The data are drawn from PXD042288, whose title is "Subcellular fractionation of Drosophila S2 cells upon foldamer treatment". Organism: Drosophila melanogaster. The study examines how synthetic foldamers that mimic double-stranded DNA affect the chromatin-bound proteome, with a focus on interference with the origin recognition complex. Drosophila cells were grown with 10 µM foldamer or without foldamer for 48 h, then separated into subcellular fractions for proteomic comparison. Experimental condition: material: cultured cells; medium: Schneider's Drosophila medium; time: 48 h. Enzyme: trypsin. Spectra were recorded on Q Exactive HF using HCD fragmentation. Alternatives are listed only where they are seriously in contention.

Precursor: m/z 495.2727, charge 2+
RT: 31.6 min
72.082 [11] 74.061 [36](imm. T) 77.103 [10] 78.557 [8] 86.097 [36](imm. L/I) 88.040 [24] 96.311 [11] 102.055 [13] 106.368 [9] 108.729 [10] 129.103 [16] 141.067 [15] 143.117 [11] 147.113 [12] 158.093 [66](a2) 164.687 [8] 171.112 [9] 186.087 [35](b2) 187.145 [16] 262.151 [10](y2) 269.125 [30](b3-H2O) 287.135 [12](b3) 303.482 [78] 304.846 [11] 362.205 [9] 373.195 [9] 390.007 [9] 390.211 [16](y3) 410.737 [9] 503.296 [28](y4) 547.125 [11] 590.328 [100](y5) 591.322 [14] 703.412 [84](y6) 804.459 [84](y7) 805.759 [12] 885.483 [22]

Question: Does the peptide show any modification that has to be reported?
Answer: No, nothing to report.

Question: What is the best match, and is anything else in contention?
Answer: NATLSLQSR
Estimated confidence: confident, 99%

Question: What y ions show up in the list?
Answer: y2, y3, y4, y5, y6 and y7.

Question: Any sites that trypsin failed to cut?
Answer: Missed cleavages: none.